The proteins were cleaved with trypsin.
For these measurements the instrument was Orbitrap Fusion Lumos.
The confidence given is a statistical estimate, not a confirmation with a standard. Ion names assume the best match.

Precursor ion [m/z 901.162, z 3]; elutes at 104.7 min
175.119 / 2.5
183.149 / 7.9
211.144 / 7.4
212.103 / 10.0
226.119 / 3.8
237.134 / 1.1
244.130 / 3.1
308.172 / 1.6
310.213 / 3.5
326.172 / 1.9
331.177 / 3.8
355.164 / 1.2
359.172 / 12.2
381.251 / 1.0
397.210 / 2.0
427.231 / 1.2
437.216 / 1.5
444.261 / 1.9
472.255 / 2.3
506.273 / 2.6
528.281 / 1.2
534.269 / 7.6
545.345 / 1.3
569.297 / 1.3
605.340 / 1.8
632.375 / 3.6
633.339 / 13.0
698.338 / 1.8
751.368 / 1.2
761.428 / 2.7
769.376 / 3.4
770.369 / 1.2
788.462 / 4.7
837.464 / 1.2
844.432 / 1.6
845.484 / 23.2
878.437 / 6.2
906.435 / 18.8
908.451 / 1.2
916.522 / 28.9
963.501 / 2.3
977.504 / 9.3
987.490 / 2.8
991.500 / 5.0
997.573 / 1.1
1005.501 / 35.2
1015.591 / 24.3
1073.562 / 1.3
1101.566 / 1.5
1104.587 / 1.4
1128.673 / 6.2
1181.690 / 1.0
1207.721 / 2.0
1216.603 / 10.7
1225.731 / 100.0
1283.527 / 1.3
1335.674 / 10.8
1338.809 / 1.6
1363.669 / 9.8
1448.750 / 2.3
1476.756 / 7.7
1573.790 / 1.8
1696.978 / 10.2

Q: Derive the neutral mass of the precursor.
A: 2700.464 Da = 3 × (m/z − 1.00728).

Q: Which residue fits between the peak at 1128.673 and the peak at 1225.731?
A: gap=97.058; residue=proline (P); residue mass=97.053

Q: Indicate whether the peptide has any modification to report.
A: Yes, the peptide is modified: acetylation on the N-terminus.

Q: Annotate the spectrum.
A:
* 1225.731 = y13
* 1005.501 = b9
* 916.522 = y10
* 1015.591 = y11
* 845.484 = y9
* 906.435 = b8
* 633.339 = internal-PVEAHV
* 359.172 = internal-PNF
* 1335.674 = a12
* 1216.603 = b11
* 1696.978 = y17
* 212.103 = internal-PN
* 1363.669 = b12
* 977.504 = b19-NH3^2
* 183.149 = internal-IP-CO
* 1476.756 = b13
* 534.269 = internal-PVEAH
* 211.144 = internal-IP
* 878.437 = a8
* 1128.673 = y12
* 788.462 = y8
* 632.375 = y6
* 310.213 = internal-PIV
* 769.376 = b7
* 244.130 = internal-DK
* 987.490 = b9-H2O
* 175.119 = y1
* 472.255 = internal-PNFI
* 1448.750 = a13
* 1207.721 = y13-H2O
* 397.210 = internal-PVEA
* 326.172 = internal-PVE
* 698.338 = b6
* 1573.790 = b14
* 1338.809 = y14
* 308.172 = internal-AHV
* 437.216 = internal-VEAH
* 569.297 = b5
* 545.345 = y5
* 355.164 = b3-H2O
* 751.368 = b7-H2O
* 997.573 = y11-H2O
* 237.134 = internal-HV
* 381.251 = internal-PIVA

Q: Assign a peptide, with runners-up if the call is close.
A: [Acetyl]-SDKPVEAHVPNFIPIVAGGVSGVLTR
Estimated probability: 99%

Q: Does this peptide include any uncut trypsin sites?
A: No missed cleavages.

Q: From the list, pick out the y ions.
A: y1, y5, y6, y8, y9, y10, y11, y12, y13, y14 and y17.

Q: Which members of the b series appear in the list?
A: b5, b6, b7, b8, b9, b11, b12, b13 and b14.

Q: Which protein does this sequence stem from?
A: Mitochondrial thiamine pyrophosphate carrier (g.6677, A0A1B6EKN8, Cuerna arida), residues 2 to 27.